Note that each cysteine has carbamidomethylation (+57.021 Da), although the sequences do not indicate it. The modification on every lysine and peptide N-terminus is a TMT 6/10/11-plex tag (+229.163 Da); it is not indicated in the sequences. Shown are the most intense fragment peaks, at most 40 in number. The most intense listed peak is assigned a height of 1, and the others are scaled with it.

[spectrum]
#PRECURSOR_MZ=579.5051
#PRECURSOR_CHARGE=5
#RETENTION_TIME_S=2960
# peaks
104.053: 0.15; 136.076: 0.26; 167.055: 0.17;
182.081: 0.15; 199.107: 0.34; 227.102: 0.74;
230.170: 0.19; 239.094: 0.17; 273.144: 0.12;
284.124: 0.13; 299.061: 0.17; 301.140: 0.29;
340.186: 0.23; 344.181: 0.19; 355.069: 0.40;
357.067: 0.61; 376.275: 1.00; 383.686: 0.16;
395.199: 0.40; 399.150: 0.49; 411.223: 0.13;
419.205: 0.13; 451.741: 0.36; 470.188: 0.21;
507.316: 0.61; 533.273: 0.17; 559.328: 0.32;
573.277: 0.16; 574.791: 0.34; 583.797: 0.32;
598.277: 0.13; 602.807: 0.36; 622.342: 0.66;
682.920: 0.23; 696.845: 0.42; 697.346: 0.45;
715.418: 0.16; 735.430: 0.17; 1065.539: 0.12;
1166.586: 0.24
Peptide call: HFQM(+15.99)IYTPEIALPEGDALDMK [secure]
PTMs: oxidation on M4
Chemical formula: C125[13C]8H207N27[15N]2O38S2
Calculated monoisotopic mass: 2892.4807 Da
Precursor mass error: +2.9 ppm
Specificity: one end was not made by the enzyme
Annotation:
M immonium: 104.053
Y immonium: 136.076
internal-TP: 199.107
internal-PE: 227.102
cleaved tag: 230.170
internal-PEG: 284.124
internal-PEI: 340.186
y1: 376.275
b4^2: 395.199
internal-PEGD: 399.150
internal-PEIA: 411.223
b5^2: 451.741
internal-PEGDA: 470.188
y2: 507.316
b6^2: 533.273
b7-H2O^2: 574.791
b7^2: 583.797
y9^2: 602.807
y3: 622.342
b9^2: 696.845
b9^2+i: 697.346
y4: 735.430
b6: 1065.539
b7: 1166.586

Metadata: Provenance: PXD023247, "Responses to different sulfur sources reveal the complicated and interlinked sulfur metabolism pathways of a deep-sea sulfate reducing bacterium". Organism of origin: Oceanidesulfovibrio marinus. Sample details: run type: fraction series; strain: CS1; material: cells. Proteolysis was carried out with trypsin. MS instrument: Q Exactive Plus | fragmentation: HCD.